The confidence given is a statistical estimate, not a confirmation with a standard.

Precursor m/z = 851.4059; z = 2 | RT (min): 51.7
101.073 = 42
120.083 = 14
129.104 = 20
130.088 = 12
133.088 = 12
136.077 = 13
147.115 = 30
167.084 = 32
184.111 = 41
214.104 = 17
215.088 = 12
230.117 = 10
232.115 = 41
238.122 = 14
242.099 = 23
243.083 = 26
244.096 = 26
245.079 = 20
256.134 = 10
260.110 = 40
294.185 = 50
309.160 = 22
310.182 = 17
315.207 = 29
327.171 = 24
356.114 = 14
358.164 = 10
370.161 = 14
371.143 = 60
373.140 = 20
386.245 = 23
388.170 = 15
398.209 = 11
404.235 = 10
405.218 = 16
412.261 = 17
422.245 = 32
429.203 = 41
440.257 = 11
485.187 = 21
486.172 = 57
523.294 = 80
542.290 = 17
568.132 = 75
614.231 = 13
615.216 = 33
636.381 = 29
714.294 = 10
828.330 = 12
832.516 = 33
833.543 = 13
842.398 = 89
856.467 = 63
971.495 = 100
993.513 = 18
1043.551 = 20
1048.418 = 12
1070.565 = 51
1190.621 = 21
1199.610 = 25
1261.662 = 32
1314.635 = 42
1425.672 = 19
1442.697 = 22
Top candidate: QMQDEVDGYITQFK
Certainty: 0.99
PTMs: none; Calculated mass: 1700.7716 Da; Precursor error: +15.1 ppm; Explained intensity: 67%; Backbone bonds with an ion: 11 of 13; Measured neutral mass: 1700.797 Da
Fragment ions:
- 101.073: a1
- 120.083: immonium F
- 129.104: y1-H2O
- 130.088: y1-NH3
- 136.077: immonium Y
- 147.115: y1
- 230.117: internal TQ
- 232.115: a2
- 242.099: b2-H2O
- 243.083: b2-NH3
- 244.096: internal QD
- 245.079: internal DE
- 260.110: b2
- 294.185: y2
- 370.161: b3-H2O
- 371.143: b3-NH3
- 373.140: internal QDE
- 388.170: b3
- 404.235: y3-H2O
- 405.218: y3-NH3
- 422.245: y3
- 485.187: b4-H2O
- 486.172: b4-NH3
- 523.294: y4
- 614.231: b5-H2O
- 615.216: b5-NH3
- 636.381: y5
- 828.330: b7-H2O
- 842.398: precursor-H2O++
- 856.467: y7
- 971.495: y8
- 1048.418: b9-H2O
- 1070.565: y9
- 1199.610: y10
- 1314.635: y11
- 1425.672: y12-NH3
- 1442.697: y12

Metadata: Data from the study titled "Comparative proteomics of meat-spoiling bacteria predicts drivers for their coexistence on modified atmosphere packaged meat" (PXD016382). Recorded for this sample: material: bacterial cells; medium: meat simulation medium; time: exponential growth phase. Protease used: trypsin. Data were collected with HCD fragmentation on Q Exactive HF-X.